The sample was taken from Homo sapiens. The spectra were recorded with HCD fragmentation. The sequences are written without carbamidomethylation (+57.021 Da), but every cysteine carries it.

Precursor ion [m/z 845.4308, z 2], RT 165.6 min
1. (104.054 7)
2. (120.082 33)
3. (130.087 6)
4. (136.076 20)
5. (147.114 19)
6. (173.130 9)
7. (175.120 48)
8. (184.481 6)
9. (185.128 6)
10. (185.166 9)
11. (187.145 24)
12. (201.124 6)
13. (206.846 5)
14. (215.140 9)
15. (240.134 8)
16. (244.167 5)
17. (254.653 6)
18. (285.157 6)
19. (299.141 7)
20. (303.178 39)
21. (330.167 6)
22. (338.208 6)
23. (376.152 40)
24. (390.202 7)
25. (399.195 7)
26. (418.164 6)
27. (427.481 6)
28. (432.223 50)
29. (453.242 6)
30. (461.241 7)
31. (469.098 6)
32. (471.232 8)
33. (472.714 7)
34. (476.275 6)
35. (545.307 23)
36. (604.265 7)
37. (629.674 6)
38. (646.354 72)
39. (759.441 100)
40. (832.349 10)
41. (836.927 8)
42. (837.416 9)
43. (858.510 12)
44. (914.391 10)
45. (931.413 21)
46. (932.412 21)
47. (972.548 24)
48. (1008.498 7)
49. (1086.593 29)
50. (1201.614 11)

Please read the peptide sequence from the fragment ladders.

Charge 2+ and m/z 845.4308 put the neutral mass of the precursor at 1688.847 Da.

Beginning at water plus a proton (19.018), read the y ions from the C-terminus:
y1 175.120: +156.102 = R
y2 303.178: +128.058 = Q
y3 432.223: +129.045 = E
y4 545.307: +113.084 = L/I
y5 646.354: +101.047 = T
y6 759.441: +113.087 = L/I
y7 858.510: +99.069 = V
y8 972.548: +114.038 = N
y9 1086.593: +114.045 = N
y10 1201.614: +115.021 = D
MH+ - last y ion: 488.24 = residues left unassigned

b series, N-terminal end first, starting from the mass of a proton (1.007):
b ion 376.152: +375.145 = residues left unassigned
b ion 604.265: +228.113 = perhaps D + L/I, or E + V, or M + P (order unknown)
b ion 832.349: +228.084 = perhaps M + P, or N + N (order unknown)
b ion 931.413: +99.064 = V

Given the precursor mass, the b ion at 376.152 and the y ion at 1201.614 break bonds that are 113.10 apart: L/I

Sequence with mass gaps: [gap 375.145]LDNNVLTLEQR. L stands for leucine or isoleucine, which have the same mass.

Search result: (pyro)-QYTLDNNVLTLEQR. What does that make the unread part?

The gap of 375.145 is (pyro)-QYT, calculated 375.143.
Its calculated mass is 1688.837 Da, and the precursor gives 1688.847.

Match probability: 0.99
Fragment ions: [(175.120, "y1 +R"), (303.178, "y2 +Q"), (432.223, "y3 +E"), (545.307, "y4 +L"), (646.354, "y5 +T"), (759.441, "y6 +L"), (858.510, "y7 +V"), (972.548, "y8 +N"), (1086.593, "y9 +N"), (1201.614, "y10 +D"), (376.152, "b3 +(pyro)-QYT"), (604.265, "b5 +LD"), (832.349, "b7 +NN"), (931.413, "b8 +V"), (471.232, "b4-H2O"), (914.391, "b8-NH3"), (836.927, "parent-NH3++"), (187.145, "internal-TL-CO"), (215.140, "internal-TL"), (330.167, "internal-TLD"), (136.076, "immonium Y"), (932.412, "b8 iso1")]